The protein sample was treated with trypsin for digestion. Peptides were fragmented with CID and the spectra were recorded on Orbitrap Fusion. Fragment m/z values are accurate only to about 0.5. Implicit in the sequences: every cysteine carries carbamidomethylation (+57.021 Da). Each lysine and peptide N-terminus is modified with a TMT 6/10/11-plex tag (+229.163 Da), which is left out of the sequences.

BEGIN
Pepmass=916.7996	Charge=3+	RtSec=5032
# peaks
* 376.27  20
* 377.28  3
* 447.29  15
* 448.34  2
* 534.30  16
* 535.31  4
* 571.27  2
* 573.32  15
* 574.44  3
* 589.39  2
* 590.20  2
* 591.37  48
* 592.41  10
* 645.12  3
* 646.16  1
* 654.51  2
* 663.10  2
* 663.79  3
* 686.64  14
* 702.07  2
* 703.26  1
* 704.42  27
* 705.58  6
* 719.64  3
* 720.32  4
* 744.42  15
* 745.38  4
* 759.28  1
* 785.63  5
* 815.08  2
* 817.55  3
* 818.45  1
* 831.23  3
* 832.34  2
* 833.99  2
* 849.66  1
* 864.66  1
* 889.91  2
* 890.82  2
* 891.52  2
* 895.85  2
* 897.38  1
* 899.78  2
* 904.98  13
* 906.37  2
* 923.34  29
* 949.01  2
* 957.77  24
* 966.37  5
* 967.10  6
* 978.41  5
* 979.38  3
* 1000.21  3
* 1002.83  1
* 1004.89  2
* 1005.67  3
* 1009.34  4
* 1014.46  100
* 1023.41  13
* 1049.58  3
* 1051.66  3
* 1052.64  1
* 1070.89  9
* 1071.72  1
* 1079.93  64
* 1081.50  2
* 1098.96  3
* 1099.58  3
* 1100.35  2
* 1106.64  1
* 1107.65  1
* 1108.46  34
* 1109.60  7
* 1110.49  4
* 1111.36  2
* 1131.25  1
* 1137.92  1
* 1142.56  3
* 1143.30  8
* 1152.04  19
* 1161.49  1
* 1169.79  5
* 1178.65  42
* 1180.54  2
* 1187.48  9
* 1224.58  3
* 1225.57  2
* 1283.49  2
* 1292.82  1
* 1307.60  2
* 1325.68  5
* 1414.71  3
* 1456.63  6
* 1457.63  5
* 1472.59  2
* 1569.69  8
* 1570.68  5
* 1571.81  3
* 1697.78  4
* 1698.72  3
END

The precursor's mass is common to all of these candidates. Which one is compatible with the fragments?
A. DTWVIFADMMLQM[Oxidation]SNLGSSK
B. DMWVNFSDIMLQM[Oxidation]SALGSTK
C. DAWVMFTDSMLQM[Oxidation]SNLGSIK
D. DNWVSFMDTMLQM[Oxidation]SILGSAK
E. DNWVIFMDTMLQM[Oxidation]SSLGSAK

DNWVSFMDTMLQM[Oxidation]SILGSAK, choice D. Matched b and y ions by option: 6 for A, 3 for B, 3 for C, 21 for D and 10 for E.

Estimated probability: 99%
Labelled peaks:
y1 376.27
y2 447.29
y3 534.30
y4 591.37
y5 704.42
y6 817.55
y8 1051.66
b4 744.42
b6 978.41
b8 1224.58
b9 1325.68
b10 1456.63
b11 1569.69
b12 1697.78
b13(2+) 923.34
b15(2+) 1023.41
b16(2+) 1079.93
b17(2+) 1108.46
b18(2+) 1152.04
b19(2+) 1187.48
y4-H2O 573.32
b15-H2O(2+) 1014.46
b18-H2O(2+) 1142.56
a7 1081.50
b14-H2O(2+) or b14-NH3(2+) 957.77
b16-H2O(2+) or b16-NH3(2+) 1070.89
y1 isotope 377.28
y2 isotope 448.34
y3 isotope 535.31
y4-H2O isotope 574.44
y4 isotope 592.41
y5 isotope 705.58
b4 isotope 745.38
y6 isotope 818.45
b6 isotope 979.38
y8 isotope 1052.64
b8 isotope 1225.57
b10 isotope 1457.63
b11 isotope 1570.68
b12 isotope 1698.72